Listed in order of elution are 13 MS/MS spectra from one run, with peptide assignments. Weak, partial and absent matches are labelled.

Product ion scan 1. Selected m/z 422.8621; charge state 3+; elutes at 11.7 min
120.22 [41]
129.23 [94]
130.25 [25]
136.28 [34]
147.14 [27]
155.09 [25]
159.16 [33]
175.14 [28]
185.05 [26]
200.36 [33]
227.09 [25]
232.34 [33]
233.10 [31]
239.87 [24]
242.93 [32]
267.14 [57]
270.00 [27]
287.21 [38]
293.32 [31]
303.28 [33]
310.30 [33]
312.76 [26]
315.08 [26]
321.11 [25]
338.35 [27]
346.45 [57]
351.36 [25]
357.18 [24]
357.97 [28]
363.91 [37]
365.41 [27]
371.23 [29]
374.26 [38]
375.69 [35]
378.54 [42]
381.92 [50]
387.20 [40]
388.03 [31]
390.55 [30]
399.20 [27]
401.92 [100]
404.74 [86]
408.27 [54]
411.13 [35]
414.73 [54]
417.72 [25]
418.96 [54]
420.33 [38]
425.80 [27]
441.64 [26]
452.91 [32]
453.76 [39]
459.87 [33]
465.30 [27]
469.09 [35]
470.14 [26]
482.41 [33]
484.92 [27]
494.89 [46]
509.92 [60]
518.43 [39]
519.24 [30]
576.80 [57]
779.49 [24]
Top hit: no peptide assigned

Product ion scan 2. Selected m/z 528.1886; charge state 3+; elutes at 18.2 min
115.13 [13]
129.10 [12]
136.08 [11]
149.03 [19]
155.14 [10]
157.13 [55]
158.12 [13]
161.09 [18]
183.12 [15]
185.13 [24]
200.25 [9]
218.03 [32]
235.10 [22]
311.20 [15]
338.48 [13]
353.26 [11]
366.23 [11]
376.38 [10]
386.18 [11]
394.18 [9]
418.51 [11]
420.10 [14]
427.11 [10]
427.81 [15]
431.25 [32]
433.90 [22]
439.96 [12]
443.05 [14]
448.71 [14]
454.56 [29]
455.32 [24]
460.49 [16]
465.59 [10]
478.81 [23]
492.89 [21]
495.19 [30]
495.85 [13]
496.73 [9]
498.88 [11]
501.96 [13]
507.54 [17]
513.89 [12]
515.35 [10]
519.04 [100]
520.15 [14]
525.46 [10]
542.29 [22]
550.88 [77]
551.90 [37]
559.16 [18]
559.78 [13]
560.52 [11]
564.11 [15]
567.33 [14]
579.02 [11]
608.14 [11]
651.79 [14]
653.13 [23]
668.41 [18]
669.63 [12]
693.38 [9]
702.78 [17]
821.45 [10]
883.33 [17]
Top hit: no peptide assigned

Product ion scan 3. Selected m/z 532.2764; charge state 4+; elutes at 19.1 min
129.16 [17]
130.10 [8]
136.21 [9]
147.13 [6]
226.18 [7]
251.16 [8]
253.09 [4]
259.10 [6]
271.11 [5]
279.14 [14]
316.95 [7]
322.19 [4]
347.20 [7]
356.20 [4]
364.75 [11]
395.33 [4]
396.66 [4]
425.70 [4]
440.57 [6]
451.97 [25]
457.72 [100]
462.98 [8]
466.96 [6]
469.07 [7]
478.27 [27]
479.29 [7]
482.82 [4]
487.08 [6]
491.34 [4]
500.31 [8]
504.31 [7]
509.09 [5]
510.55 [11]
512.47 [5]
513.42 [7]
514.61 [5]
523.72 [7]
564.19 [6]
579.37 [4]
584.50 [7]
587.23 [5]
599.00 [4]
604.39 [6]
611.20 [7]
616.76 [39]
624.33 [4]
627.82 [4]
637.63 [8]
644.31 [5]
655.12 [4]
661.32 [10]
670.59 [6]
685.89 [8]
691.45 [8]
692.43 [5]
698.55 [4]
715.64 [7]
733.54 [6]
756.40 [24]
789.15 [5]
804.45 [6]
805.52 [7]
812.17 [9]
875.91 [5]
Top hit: no reliable match

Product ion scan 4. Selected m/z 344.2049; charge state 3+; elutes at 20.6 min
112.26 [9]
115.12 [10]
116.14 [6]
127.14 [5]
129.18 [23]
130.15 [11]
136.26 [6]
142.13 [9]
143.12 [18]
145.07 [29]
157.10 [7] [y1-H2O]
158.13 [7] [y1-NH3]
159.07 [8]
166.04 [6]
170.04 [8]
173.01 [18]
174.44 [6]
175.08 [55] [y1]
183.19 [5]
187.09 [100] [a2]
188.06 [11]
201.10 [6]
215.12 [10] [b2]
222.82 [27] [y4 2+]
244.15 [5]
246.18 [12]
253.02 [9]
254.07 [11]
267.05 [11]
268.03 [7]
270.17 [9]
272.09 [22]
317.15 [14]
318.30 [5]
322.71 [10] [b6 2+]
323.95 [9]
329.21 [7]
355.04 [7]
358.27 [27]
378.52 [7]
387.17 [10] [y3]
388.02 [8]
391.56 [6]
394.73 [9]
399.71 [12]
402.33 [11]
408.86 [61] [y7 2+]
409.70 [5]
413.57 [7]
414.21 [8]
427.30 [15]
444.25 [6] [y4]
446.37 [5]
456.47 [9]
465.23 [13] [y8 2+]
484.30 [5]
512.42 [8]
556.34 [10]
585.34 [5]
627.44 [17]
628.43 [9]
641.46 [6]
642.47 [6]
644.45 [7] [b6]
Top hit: TLRTDGLVR
P(correct): 0.70

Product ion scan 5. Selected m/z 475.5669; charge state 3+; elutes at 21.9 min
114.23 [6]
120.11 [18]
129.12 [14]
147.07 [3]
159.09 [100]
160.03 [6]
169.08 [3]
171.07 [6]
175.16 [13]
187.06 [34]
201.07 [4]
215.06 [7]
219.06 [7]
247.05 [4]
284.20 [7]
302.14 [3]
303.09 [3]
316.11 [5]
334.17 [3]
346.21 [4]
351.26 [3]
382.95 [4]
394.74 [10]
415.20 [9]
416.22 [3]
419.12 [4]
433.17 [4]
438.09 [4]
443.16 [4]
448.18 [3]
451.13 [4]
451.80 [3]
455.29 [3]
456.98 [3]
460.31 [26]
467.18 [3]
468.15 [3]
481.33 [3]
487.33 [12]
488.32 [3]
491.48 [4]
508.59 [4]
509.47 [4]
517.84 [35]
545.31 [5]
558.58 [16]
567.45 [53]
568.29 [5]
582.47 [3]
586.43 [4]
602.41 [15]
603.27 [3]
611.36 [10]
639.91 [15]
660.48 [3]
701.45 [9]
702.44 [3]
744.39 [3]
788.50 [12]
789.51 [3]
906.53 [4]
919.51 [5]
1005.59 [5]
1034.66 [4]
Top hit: no confident match

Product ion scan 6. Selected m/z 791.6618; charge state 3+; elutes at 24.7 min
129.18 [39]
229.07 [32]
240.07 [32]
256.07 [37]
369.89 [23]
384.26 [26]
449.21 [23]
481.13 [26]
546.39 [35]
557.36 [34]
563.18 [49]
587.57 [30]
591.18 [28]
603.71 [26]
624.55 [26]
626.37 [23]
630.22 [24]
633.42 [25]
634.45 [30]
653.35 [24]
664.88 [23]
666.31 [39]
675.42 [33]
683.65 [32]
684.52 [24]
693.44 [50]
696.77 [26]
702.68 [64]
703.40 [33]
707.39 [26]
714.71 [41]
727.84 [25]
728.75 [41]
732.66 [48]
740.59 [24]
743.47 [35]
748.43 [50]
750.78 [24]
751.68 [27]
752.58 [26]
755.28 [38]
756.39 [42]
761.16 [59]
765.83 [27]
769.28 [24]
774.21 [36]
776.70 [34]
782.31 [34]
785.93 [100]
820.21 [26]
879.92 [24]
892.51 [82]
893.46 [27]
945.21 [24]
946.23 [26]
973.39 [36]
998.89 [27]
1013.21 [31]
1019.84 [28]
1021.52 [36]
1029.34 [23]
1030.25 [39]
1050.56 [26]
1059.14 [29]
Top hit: no confident match

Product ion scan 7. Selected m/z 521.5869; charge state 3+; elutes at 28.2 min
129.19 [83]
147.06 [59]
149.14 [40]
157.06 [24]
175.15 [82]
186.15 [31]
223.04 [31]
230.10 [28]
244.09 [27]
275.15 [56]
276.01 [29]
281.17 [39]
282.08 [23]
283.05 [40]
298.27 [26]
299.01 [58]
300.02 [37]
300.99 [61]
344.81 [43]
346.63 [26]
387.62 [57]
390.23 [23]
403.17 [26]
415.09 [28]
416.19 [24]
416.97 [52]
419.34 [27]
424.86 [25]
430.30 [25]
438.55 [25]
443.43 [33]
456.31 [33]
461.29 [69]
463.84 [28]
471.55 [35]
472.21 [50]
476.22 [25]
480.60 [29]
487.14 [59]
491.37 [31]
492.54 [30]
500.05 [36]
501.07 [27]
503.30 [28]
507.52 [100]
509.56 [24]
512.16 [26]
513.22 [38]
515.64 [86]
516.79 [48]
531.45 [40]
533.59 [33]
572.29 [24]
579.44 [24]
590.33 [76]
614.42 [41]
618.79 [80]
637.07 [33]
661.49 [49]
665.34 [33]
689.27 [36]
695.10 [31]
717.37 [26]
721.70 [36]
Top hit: no confident match

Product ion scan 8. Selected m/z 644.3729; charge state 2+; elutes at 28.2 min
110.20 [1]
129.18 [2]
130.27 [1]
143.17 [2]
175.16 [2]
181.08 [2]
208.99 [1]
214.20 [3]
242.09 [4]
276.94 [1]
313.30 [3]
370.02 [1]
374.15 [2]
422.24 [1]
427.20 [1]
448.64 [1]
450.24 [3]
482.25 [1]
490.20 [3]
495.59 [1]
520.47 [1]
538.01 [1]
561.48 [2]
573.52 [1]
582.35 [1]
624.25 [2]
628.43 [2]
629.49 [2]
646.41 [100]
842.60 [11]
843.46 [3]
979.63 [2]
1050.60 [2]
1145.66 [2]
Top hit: none found

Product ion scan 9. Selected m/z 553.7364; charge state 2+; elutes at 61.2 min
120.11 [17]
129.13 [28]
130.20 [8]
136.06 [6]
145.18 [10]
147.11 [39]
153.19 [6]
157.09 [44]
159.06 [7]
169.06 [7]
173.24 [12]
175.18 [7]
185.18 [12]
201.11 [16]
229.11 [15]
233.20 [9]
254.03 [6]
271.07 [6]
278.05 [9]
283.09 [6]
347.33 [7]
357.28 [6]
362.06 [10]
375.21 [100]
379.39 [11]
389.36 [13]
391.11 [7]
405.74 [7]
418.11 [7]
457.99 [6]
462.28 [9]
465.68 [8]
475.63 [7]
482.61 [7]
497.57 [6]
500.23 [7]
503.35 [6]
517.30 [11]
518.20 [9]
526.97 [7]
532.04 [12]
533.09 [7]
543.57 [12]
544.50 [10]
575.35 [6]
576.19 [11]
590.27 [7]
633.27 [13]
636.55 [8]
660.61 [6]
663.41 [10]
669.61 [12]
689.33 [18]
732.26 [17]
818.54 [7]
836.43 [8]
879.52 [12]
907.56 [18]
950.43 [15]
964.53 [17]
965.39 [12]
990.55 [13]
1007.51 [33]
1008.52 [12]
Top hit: none found

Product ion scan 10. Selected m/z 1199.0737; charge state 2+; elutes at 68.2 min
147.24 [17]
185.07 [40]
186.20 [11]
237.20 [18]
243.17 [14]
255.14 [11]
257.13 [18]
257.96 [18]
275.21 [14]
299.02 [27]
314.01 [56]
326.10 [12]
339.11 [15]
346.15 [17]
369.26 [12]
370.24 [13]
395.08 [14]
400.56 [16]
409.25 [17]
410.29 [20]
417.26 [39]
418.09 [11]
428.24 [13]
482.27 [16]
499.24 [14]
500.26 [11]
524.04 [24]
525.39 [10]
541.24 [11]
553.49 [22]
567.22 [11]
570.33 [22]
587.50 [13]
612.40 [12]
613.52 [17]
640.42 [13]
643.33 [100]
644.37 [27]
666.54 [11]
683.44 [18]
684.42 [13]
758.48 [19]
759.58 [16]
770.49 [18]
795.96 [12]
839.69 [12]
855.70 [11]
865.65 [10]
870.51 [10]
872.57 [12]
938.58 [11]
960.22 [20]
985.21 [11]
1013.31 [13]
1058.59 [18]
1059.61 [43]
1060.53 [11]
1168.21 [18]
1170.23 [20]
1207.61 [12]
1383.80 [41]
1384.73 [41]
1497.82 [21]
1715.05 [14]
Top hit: not identified

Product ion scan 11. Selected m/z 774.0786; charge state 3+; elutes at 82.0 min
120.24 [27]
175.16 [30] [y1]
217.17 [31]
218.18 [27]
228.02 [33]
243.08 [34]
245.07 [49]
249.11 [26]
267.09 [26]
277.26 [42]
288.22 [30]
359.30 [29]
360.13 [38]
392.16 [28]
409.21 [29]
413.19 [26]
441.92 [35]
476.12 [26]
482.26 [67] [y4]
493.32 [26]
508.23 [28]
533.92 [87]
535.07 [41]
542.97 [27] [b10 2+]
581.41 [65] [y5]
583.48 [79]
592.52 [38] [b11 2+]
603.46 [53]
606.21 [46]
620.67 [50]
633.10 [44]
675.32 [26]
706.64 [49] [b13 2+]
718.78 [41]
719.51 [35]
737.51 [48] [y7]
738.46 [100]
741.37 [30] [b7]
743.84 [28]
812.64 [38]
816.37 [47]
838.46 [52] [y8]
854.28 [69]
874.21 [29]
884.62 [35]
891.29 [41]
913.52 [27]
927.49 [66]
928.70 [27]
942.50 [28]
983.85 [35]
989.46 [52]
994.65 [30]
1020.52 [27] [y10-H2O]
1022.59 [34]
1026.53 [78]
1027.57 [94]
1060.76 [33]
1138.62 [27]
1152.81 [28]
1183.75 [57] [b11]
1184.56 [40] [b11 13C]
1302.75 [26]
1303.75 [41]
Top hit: RVLEDAGIETVVEATGVVSGYR
P(correct): 0.98

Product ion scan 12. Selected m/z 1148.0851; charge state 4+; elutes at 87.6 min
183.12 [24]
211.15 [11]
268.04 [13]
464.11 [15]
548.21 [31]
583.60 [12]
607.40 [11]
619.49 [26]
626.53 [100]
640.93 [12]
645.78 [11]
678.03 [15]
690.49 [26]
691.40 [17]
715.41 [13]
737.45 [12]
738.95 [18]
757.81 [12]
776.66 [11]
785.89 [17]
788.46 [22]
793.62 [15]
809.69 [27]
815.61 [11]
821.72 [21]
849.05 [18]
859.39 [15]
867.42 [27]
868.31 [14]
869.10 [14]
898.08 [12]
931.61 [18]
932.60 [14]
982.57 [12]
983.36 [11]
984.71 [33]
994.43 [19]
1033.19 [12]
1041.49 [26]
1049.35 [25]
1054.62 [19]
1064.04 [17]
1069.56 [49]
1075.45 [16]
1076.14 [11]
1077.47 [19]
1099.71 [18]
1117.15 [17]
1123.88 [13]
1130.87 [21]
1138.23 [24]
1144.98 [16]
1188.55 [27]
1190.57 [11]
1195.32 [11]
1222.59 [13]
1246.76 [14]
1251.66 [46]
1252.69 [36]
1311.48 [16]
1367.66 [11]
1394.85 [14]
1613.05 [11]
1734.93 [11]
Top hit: unassigned

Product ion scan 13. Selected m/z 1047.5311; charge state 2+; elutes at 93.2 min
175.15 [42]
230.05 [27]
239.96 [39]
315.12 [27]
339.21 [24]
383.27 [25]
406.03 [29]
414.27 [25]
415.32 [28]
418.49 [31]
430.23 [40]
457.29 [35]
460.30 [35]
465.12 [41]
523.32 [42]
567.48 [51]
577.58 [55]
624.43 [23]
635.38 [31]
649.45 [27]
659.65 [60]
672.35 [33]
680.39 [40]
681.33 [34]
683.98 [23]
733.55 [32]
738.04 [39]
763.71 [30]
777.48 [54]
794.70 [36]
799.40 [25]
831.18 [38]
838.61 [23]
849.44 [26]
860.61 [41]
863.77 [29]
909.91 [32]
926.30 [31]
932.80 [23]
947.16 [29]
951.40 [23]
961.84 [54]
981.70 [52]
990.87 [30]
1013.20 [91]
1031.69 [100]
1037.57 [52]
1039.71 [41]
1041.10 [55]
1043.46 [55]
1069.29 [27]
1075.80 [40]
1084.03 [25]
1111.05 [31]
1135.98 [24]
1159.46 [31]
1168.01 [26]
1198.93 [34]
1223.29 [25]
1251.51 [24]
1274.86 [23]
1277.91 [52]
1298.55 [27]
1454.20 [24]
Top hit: unassigned

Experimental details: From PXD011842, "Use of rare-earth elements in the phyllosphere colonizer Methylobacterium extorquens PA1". Material from Methylorubrum extorquens PA1 was analysed. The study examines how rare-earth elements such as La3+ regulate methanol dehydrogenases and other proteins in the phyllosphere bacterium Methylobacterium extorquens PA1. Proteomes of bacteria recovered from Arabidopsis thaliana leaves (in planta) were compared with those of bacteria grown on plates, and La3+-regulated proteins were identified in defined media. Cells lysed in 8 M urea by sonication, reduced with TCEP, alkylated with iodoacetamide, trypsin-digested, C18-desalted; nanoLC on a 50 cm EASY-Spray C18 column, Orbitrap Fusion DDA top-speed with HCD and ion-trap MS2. Digestion enzyme: trypsin. Instrument used: Orbitrap Fusion. Fragmentation used: HCD. Expect fragment mass errors of up to 0.5 m/z.